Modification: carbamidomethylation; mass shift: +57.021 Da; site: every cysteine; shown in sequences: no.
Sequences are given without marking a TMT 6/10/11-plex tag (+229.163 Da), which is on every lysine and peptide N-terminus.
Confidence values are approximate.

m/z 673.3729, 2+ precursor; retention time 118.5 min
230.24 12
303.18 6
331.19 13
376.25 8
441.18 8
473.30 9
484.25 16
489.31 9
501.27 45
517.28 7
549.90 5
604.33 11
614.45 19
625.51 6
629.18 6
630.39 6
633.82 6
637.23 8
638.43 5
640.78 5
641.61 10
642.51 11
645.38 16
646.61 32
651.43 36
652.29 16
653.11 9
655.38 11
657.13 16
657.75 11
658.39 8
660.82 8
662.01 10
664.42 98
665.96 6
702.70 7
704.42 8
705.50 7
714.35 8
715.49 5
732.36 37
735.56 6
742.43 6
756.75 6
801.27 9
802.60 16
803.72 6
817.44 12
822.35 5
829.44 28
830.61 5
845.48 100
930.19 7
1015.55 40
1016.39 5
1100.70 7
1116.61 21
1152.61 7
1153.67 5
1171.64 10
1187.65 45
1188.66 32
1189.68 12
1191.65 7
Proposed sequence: TWSQLPGTAR
Match probability: 99%
PTMs: only the fixed ones
Intensity explained: 50%
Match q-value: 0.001
From protein: Aldehyde dehydrogenase family 16 member A1 (Aldh16a1, Q3T1L0)
Location: 92-101
Explained peaks: 303.18 a1 | 331.19 b1 | 484.25 y5-NH3 | 489.31 a2 | 501.27 y5 | 517.28 b2 | 604.33 b3 | 614.45 y6 | 664.42 p-H2O++ | 704.42 a4 | 714.35 b4-H2O | 732.36 b4 | 742.43 y7 | 817.44 a5 | 829.44 y8 | 830.61 y8 13C | 845.48 b5 | 1015.55 y9 | 1016.39 y9 13C | 1100.70 b8 | 1171.64 b9

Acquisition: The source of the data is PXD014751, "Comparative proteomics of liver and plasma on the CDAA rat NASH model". The sample was taken from Rattus norvegicus. Experimental condition: strain: Han Wistar (RjHan:WI); time: 12 weeks on diet; diet: CDAA and CSAA animals mixed in one TMT plex. The protease used was trypsin. For these measurements the instrument was Orbitrap Fusion Lumos and fragmentation was done by CID. Expect fragment mass errors of up to 0.5 m/z.